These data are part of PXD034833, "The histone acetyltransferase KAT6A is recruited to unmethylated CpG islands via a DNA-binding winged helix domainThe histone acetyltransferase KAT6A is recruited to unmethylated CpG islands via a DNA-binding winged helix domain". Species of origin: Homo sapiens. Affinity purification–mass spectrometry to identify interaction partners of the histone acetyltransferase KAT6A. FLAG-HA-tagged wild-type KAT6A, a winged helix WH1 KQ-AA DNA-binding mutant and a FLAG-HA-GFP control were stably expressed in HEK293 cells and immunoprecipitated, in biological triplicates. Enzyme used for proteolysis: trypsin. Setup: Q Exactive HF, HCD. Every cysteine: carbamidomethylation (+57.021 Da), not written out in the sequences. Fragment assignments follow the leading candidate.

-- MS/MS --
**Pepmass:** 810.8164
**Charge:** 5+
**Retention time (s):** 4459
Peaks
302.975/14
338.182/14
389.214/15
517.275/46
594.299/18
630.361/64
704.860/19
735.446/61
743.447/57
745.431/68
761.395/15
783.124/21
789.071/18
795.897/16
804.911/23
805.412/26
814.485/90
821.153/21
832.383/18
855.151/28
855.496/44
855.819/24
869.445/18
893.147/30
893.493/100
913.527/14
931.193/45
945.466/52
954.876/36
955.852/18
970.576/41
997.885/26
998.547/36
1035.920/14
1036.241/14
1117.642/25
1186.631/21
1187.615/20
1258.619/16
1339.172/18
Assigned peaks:
338.182: b3
389.214: y3
517.275: y4
630.361: y5
704.860: b12²⁺
743.447: y6
761.395: b13²⁺
789.071: b21³⁺
795.897: b14-H2O²⁺
804.911: b14²⁺
805.412: b14²⁺ 13C
814.485: y7
970.576: y9
1186.631: y11
Proposed sequence: SHILEQHPHTLDLSPSEKSN[Deamidated]ILEAWSEGVALLQDVR
Confidence: 60%
Alternatives: SHILEQHPHTLDLSPSEKSNILEAWSEGVALLQDVR as its M+1 isotope (prob. 10%)
Observed mass: 4049.046 Da